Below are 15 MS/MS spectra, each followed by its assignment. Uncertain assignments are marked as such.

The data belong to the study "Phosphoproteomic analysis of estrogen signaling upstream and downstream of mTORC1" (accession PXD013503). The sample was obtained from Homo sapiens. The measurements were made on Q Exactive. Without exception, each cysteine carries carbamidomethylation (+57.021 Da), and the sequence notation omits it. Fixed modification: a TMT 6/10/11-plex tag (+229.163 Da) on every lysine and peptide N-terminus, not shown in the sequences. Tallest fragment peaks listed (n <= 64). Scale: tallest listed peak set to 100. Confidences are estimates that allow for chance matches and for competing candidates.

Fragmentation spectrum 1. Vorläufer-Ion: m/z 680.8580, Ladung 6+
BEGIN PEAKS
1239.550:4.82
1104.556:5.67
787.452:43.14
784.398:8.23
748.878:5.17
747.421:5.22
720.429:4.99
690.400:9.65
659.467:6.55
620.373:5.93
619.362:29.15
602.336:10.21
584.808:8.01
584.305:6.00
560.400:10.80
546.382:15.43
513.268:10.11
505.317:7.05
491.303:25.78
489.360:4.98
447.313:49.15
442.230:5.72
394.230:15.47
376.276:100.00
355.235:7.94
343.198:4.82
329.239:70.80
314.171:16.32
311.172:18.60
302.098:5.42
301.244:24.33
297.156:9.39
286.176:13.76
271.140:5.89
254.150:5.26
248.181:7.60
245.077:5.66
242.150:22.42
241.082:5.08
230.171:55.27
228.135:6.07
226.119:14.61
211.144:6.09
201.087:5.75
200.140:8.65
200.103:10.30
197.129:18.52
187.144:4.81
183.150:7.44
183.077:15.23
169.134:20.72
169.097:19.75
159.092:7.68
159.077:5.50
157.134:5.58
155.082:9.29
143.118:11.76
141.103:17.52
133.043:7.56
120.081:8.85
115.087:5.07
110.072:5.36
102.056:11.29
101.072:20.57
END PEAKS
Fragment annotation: no assignments
Possible sequences: no peptide assigned
Precursor neutral mass: 4079.104 Da

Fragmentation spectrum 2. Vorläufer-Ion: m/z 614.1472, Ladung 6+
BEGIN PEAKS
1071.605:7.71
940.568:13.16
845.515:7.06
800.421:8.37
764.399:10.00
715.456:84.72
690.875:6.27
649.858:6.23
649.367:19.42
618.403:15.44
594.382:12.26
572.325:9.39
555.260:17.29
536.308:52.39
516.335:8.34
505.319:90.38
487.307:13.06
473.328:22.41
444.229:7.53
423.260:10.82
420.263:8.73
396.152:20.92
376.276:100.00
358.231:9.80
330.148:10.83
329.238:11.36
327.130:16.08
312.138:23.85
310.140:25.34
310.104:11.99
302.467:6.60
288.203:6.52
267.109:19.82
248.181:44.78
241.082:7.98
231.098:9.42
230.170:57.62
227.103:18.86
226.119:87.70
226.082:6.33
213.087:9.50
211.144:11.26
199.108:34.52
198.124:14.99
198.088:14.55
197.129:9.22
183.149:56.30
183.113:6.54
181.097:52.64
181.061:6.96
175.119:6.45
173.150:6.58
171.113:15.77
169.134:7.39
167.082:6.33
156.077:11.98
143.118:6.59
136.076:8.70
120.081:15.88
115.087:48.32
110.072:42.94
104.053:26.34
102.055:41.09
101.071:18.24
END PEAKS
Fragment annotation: no assignments
Possible sequences: no confident match
Precursor neutral mass: 3678.840 Da

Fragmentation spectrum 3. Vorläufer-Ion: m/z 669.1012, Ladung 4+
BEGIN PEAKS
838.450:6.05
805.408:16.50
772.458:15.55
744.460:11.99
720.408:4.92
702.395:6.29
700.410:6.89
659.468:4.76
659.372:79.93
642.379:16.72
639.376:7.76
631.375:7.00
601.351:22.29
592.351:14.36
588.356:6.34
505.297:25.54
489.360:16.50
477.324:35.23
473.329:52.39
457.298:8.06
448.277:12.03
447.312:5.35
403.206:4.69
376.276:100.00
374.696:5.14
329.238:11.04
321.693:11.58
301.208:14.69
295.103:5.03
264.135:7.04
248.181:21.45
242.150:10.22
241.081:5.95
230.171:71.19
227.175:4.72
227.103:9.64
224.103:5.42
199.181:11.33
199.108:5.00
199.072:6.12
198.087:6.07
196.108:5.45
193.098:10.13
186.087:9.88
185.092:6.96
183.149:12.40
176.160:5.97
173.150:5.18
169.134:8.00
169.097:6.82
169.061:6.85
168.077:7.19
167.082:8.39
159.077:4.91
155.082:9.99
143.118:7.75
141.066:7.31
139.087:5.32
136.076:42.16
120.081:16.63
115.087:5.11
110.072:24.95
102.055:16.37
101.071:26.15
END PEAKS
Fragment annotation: 101.071 imm Q, 120.081 imm F, 230.171 cleaved tag, 301.208 b1, 376.276 y1, 448.277 b2, 477.324 y2, 505.297 b3, 592.351 y3, 631.375 a5, 639.376 y9^2, 659.372 b5, 702.395 y11-H3PO4^2, 744.460 a6, 772.458 b6, 838.450 y15-H3PO4^2
Possible sequences:
  AFGPGLQGGSAGS(+79.97)PARFTIDTK [fairly confident, 85%]
  AFGPGLQGGS(+79.97)AGSPARFTIDTK [doubtful, 5%]
Mods: phosphorylation on S13 | Molecular formula: C110[13C]8H188N29[15N]2O37P | Theoretical neutral mass: 2672.3729 Da | Explained intensity: 47% | Bond coverage: 9 of 21 | Taxon: Homo sapiens | Precursor neutral mass: 2672.376 Da

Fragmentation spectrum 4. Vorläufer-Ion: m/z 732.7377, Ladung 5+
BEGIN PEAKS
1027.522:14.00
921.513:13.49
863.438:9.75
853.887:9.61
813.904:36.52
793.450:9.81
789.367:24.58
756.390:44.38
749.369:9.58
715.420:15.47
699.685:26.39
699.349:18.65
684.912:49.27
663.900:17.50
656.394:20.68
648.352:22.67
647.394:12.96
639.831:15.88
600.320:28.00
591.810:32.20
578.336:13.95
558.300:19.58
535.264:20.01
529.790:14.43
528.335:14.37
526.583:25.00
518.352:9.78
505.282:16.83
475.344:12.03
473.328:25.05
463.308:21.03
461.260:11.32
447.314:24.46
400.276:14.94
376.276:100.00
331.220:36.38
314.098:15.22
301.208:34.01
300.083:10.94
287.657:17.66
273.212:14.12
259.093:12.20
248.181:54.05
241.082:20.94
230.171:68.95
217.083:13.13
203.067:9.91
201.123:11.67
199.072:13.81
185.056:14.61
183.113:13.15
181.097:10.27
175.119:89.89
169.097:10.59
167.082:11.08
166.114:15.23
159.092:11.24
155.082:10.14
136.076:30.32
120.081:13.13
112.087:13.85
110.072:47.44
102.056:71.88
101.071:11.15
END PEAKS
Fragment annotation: no assignments
Possible sequences: no peptide assigned
Precursor neutral mass: 3658.652 Da

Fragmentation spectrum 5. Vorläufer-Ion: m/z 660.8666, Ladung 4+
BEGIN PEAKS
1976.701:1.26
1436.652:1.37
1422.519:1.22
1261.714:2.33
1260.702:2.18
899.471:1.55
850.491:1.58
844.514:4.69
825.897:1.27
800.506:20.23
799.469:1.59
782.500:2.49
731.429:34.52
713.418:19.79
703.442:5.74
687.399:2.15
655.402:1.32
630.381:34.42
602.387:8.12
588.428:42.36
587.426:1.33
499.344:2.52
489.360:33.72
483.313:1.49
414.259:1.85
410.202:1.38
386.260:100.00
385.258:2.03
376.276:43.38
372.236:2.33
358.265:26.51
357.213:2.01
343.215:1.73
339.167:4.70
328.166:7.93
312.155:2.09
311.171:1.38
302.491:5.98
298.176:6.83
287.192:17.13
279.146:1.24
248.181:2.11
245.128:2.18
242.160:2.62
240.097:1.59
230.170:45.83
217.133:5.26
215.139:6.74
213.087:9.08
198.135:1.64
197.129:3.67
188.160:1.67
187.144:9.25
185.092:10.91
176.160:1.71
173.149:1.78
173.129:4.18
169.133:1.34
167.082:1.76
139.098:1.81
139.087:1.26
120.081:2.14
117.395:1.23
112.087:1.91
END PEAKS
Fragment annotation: 112.087 imm R-NH3, 120.081 imm F, 169.133 internal VP-CO, 185.092 internal PD-CO, 187.144 internal TL-CO, 197.129 internal VP, 213.087 internal PD, 215.139 internal TL, 217.133 internal PF-CO, 230.170 cleaved tag, 245.128 internal PF, 287.192 b1, 312.155 internal PDV, 358.265 a2, 376.276 y1, 386.260 b2, 414.259 internal TRR, 483.313 b3, 489.360 y2, 588.428 y3, 602.387 a4, 630.381 b4, 703.442 a5, 713.418 b5-H2O, 731.429 b5, 782.500 y5-H2O, 799.469 y12-H3PO4^2, 800.506 y5, 844.514 b6, 1260.702 b10, 1261.714 b10 M+1
Possible sequences:
  GVPFTLTTVDTRRS(+79.97)PDVLK [fairly confident, 95%]
Mods: phosphorylation on S14 | Molecular formula: C109[13C]8H197N28[15N]2O36P | Theoretical neutral mass: 2639.4453 Da | Explained intensity: 87% | Bond coverage: 11 of 18 | Taxon: Homo sapiens | Precursor neutral mass: 2639.437 Da

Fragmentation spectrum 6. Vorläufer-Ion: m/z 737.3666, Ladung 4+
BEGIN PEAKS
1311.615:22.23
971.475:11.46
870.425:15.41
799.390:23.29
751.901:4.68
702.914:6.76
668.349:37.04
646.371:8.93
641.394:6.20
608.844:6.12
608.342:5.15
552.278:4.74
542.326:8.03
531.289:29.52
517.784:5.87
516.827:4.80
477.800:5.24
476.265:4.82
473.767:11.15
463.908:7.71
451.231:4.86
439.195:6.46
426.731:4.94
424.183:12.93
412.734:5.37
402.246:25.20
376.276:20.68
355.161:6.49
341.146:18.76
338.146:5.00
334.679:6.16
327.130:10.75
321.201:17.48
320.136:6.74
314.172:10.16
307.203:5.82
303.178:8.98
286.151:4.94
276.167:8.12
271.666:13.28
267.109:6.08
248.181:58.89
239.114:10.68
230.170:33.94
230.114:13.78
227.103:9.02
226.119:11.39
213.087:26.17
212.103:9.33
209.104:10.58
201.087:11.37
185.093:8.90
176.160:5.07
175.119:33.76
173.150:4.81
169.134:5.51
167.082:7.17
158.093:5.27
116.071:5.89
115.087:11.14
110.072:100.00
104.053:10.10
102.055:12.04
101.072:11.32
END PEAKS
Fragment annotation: no assignments
Possible sequences: not identified
Precursor neutral mass: 2945.437 Da

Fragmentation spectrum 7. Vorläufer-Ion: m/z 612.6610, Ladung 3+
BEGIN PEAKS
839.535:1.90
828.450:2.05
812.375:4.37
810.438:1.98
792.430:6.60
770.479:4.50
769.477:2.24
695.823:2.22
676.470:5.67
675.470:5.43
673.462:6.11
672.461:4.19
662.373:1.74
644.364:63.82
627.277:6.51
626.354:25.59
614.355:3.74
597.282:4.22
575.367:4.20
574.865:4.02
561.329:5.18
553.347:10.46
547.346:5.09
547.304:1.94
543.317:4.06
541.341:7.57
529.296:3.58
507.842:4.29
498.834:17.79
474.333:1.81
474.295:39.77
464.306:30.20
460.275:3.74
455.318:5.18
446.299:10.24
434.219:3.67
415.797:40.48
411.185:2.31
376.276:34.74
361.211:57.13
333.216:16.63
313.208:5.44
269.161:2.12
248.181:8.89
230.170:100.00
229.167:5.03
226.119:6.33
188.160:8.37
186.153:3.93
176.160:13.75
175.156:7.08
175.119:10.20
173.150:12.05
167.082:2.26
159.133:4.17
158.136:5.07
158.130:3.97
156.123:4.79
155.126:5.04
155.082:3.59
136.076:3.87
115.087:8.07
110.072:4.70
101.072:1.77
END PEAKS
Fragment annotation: 230.170 cleaved tag, 333.216 a1, 361.211 b1, 376.276 y1, 415.797 y3^2, 446.299 a2, 455.318 internal PK, 474.295 b2, 498.834 y5-H3PO4^2, 543.317 b3-H2O, 561.329 b3, 644.364 b4-H3PO4
Possible sequences:
  MIST(+79.97)PS(+79.97)PKK [fairly confident, 95%]
Mods: phosphorylation on T4 and phosphorylation on S6 | Molecular formula: C67[13C]12H139N14[15N]3O25P2S | Theoretical neutral mass: 1834.9638 Da | Explained intensity: 57% | Bond coverage: 5 of 8 | Taxon: Homo sapiens | Precursor neutral mass: 1834.961 Da

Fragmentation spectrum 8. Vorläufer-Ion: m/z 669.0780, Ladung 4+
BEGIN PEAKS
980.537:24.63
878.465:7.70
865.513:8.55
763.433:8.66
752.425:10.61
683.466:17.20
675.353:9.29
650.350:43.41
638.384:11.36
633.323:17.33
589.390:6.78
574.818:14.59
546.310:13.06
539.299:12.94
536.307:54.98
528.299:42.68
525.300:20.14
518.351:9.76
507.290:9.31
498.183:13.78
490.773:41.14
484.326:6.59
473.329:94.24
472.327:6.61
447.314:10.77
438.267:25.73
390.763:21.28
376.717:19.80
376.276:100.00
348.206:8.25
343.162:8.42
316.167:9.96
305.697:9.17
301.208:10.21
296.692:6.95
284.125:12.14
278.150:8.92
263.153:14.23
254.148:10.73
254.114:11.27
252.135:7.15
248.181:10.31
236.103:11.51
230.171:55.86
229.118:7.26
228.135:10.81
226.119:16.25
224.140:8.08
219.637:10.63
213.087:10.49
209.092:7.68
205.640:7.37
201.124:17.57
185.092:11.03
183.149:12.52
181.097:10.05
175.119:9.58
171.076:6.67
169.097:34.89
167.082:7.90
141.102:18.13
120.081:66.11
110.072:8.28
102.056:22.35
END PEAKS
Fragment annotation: no assignments
Possible sequences: no reliable match
Precursor neutral mass: 2672.283 Da

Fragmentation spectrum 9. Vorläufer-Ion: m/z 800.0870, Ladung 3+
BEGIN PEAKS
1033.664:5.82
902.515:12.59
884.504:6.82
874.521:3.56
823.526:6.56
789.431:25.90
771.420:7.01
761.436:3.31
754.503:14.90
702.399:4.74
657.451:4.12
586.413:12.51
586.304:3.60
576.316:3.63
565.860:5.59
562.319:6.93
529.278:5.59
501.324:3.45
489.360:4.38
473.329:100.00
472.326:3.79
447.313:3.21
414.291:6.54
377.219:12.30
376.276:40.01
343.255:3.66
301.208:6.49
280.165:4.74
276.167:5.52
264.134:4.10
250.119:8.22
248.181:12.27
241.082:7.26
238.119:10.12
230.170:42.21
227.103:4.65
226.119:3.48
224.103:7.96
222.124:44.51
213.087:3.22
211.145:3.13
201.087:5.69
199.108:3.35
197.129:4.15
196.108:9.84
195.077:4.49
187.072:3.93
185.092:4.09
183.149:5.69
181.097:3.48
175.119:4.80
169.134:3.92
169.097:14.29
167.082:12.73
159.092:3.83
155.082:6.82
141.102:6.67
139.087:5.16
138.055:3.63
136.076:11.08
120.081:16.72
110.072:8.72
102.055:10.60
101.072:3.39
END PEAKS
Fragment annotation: 141.102 internal PA-CO, 169.097 internal PA, 183.149 internal PL-CO, 211.145 internal PL, 230.170 cleaved tag, 301.208 b1, 376.276 y1, 414.291 b2, 473.329 y2, 501.324 b3, 565.860 y9-H3PO4^2, 586.413 y3, 657.451 y4, 702.399 b6, 754.503 y5, 761.436 a7, 771.420 b7-H2O, 789.431 b7, 823.526 y6-H3PO4, 874.521 a8, 884.504 b8-H2O, 902.515 b8, 1033.664 y8-H3PO4
Possible sequences:
  ALSSGGSITS(+79.97)PPLS(+79.97)PALPK [fairly confident, 95%]
  ALSSGGSIT(+79.97)SPPLS(+79.97)PALPK [doubtful, 5%]
Mods: phosphorylation on S10 and phosphorylation on S14 | Molecular formula: C95[13C]8H176N22[15N]2O36P2 | Theoretical neutral mass: 2397.2363 Da | Explained intensity: 54% | Bond coverage: 11 of 18 | Taxon: Homo sapiens | Precursor neutral mass: 2397.239 Da

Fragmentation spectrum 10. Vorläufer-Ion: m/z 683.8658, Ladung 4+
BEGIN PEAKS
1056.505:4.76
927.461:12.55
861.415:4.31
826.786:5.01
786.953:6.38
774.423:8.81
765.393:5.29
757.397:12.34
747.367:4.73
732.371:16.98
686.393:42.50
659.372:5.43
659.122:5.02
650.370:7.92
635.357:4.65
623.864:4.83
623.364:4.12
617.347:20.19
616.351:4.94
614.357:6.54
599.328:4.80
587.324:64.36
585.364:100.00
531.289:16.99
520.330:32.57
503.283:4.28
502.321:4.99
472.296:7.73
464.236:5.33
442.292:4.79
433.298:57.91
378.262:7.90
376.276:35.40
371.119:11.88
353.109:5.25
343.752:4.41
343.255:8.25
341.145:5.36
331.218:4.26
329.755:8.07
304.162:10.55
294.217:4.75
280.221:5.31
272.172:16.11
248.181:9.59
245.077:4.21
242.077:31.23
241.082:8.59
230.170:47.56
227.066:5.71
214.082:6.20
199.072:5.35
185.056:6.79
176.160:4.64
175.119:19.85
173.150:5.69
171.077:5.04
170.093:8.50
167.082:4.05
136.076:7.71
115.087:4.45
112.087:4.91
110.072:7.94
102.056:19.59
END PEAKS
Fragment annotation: no assignments
Possible sequences: unidentified
Precursor neutral mass: 2731.434 Da

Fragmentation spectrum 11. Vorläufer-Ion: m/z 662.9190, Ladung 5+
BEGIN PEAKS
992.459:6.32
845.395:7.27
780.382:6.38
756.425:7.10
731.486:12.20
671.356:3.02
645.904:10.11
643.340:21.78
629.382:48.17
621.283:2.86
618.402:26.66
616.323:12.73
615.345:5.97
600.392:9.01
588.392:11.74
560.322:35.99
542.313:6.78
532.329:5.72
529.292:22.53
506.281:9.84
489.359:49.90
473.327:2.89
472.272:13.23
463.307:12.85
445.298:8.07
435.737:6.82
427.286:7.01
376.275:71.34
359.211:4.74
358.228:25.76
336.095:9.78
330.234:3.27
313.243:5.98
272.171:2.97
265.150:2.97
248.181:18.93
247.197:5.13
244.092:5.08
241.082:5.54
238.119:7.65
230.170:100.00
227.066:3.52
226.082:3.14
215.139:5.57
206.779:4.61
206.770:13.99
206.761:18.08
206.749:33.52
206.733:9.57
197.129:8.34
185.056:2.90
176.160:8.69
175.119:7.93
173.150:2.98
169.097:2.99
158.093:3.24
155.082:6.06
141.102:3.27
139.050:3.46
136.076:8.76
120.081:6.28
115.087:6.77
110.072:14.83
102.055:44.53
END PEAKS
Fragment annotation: 102.055 imm E, 136.076 imm Y, 230.170 cleaved tag, 330.234 a1, 358.228 b1, 376.275 y1, 472.272 b2, 489.359 y2, 529.292 b3, 542.313 internal DSK-H2O, 560.322 internal DSK, 588.392 y6^2, 600.392 y3-H2O, 616.323 b4, 618.402 y3, 645.904 y7^2, 731.486 y4, 845.395 b6
Possible sequences:
  QNGSNDSDRYS(+79.97)DNEEDSKIELK [tentative, 50%]
  QNGSNDS(+79.97)DRYSDNEEDSKIELK [doubtful, 35%]
  QNGSNDSDRY(+79.97)SDNEEDSKIELK [doubtful, 5%]
Taxon: Homo sapiens | Precursor neutral mass: 3309.559 Da

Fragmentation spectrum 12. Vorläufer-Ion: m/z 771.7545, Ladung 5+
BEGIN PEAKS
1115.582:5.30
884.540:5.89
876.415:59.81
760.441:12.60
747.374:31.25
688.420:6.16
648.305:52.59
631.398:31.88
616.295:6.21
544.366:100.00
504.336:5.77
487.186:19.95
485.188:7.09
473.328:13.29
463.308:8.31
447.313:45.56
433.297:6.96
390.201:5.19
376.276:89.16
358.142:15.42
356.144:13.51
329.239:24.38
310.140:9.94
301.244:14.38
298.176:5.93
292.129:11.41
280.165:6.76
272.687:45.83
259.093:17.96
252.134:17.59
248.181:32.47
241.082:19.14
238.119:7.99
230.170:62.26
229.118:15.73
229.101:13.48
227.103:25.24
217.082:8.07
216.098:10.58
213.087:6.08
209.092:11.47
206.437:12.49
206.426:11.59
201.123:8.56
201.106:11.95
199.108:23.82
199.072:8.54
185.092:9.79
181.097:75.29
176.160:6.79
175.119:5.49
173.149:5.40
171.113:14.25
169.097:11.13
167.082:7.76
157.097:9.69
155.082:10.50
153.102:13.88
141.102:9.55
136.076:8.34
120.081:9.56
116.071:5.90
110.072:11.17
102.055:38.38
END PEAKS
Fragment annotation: no assignments
Possible sequences: not identified
Precursor neutral mass: 3853.736 Da

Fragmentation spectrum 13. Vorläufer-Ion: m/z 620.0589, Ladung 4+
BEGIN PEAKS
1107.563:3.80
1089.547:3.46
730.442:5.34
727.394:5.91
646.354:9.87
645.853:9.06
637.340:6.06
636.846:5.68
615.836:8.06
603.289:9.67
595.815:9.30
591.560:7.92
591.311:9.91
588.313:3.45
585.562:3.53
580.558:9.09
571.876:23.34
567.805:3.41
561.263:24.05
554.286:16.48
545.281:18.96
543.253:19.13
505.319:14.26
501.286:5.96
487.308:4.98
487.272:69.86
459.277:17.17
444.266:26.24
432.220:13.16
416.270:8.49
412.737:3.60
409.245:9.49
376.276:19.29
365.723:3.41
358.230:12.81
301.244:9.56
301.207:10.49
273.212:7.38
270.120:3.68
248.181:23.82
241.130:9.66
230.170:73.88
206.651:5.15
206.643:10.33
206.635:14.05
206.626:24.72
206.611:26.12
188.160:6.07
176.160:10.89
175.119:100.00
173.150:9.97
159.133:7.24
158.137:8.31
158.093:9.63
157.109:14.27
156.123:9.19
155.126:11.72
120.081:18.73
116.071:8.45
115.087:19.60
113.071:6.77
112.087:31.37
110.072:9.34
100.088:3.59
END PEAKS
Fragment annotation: 112.087 imm R-NH3, 120.081 imm F, 157.109 y1-H2O, 158.093 y1-NH3, 175.119 y1, 230.170 cleaved tag, 273.212 a1, 301.207 b1, 358.230 b2, 432.220 y3, 459.277 a3, 487.272 b3, 543.253 y4-H2O, 545.281 b8-H2O^2, 554.286 b8^2, 561.263 y4, 588.313 b4, 636.846 y8-H3PO4^2, 637.340 y8-H3PO4^2 M+1, 727.394 b5-NH3, 1089.547 b8-H2O, 1107.563 b8
Possible sequences:
  AGETRFTDT(+79.97)RKDEQER [leaning, 70%]
  AGETRFT(+79.97)DTRKDEQER [doubtful, 25%]
Taxon: Homo sapiens | Precursor neutral mass: 2476.206 Da

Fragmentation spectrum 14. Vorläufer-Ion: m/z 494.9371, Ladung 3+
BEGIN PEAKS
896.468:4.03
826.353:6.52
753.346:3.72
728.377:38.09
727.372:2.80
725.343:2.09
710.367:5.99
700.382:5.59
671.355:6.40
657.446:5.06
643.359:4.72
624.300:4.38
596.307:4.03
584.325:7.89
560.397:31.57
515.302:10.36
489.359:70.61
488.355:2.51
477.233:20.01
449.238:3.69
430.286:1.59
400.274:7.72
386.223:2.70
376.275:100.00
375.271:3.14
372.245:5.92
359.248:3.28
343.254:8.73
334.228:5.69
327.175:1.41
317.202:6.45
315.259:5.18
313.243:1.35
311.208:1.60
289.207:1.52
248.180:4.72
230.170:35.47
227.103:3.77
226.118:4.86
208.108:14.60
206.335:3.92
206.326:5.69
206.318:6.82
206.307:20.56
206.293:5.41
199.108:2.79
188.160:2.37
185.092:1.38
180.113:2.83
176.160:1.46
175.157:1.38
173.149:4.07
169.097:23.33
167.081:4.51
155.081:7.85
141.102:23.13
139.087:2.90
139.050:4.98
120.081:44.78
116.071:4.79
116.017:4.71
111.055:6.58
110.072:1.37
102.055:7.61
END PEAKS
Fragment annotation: 141.102 internal PA-CO, 155.081 internal GP, 169.097 internal PA, 226.118 internal GPA, 230.170 cleaved tag, 315.259 a1, 343.254 b1, 359.248 y1-NH3, 376.275 y1, 400.274 b2, 489.359 y2, 515.302 b3, 560.397 y3, 584.325 b4-H3PO4, 657.446 y4, 671.355 b5-H3PO4, 728.377 b6-H3PO4, 826.353 b6, 896.468 b8-H3PO4
Possible sequences:
  LGDS(+79.97)SGPALK [leaning, 70%]
  LGDSS(+79.97)GPALK [doubtful, 25%]
Taxon: Homo sapiens | Precursor neutral mass: 1481.789 Da

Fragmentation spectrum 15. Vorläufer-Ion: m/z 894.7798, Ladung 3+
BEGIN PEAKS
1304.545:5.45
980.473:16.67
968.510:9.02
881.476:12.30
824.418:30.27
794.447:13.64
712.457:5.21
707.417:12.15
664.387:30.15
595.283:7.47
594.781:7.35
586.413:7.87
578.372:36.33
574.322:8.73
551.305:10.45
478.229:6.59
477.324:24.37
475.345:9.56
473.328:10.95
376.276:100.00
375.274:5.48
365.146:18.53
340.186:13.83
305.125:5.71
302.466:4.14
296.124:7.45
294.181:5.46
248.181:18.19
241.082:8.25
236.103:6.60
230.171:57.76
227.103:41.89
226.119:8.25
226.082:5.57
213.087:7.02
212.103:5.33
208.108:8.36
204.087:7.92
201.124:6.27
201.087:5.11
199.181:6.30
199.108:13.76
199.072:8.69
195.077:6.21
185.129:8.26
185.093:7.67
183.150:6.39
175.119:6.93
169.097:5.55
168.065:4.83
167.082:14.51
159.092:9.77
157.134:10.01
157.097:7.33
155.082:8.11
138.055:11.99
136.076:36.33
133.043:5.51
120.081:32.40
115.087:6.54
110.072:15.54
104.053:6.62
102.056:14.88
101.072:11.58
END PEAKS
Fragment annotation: 102.056 imm E, 120.081 imm F, 133.043 imm C(cam), 230.171 cleaved tag, 340.186 internal PEL, 376.276 y1, 477.324 y2, 551.305 b3, 578.372 y3, 664.387 b4, 707.417 y4, 794.447 y5, 824.418 b5, 881.476 y6, 968.510 y7, 980.473 b7-H3PO4, 1304.545 b9
Possible sequences:
  SSFLCSS(+79.97)PELIALSSSETTK [leaning, 75%]
  SSFLCS(+79.97)SPELIALSSSETTK [doubtful, 20%]
Taxon: Homo sapiens | Precursor neutral mass: 2681.318 Da